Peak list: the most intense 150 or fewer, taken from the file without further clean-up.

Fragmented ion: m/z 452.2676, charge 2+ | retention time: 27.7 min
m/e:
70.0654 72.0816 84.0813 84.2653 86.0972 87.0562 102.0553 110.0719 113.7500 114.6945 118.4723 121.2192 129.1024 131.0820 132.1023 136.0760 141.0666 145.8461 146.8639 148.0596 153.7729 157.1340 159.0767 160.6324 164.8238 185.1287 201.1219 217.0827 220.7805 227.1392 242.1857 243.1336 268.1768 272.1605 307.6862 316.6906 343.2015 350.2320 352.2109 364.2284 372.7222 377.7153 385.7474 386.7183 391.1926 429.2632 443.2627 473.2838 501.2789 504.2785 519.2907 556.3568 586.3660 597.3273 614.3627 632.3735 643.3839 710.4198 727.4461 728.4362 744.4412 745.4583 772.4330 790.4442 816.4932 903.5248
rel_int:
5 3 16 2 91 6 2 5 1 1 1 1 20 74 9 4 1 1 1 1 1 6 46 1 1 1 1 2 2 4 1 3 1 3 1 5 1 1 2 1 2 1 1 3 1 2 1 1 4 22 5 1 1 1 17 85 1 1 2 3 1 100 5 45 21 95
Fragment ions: 132.10: y1; 504.28: y4; 632.37: y5; 316.69: y5²⁺; 745.46: y6; 816.49: y7; 159.08: b2; 272.16: b3; 556.36: b5; 643.38: b6; 772.43: b7; 386.72: b7²⁺; 243.13: y2-H2O; 614.36: y5-H2O; 307.69: y5-H2O²⁺; 727.45: y6-H2O; 728.44: y6-NH3; 364.23: y6-H2O²⁺; 141.07: b2-H2O; 377.72: b7-H2O²⁺; 131.08: a2; 744.44: a7; 443.26: parent-H2O²⁺; 903.52: parent; 157.13: internal-AL-CO; 185.13: internal-AL; 217.08: internal-SE; 242.19: internal-LK; 501.28: internal-KRSE; 84.08: imm(K-NH3); 86.10: imm(L/I); 102.06: imm(E)
Possible sequences:
- SALKRSEL [99%]
Bonds covered: 7 of 7 | Organism: Homo sapiens | Neutral mass: 902.521 Da | Residues whose order the peaks leave open: none

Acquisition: This one is from Homo sapiens. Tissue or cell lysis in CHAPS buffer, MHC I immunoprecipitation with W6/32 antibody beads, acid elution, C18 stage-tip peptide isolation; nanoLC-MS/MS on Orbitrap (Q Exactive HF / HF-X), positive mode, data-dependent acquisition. Experimental condition: extract: MHC class I immunoprecipitated peptides. Enzyme: none (no digestion step).